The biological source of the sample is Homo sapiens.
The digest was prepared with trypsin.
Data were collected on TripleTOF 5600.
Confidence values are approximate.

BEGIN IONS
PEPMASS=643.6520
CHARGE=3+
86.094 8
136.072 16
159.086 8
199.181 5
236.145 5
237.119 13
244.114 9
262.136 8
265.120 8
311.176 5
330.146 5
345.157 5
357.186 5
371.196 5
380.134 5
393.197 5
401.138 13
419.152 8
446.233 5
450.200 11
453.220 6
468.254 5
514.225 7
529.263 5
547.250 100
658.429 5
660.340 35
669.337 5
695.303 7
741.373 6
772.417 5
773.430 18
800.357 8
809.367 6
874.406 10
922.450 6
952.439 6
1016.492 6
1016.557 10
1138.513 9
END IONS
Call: TYDTYVGIGWLIPGMDK (strong, 90%)
Modified residues: none; Molecular formula: C90H133N19O26S; Theoretical neutral mass: 1927.9390 Da; Error: -2.5 ppm; Intensity explained: 53%; Bond coverage: 7 of 16; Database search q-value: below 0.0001; Source protein: Peptidyl-prolyl cis-trans isomerase FKBP9 (FKBP9, O95302); Residues: 192-208; Protein's organism: Homo sapiens; Residues whose order the peaks leave open: T1-Y2, D3-G7, I8-W10, G14-M15, D16-K17
Labelled peaks: 86.094 = imm(L/I), 237.119 = a2, 262.136 = y2, 265.120 = b2, 450.200 = y4, 547.250 = y5, 660.340 = y6, 773.430 = y7, 800.357 = b7, 952.439 = b9-H2O, 1138.513 = b10-H2O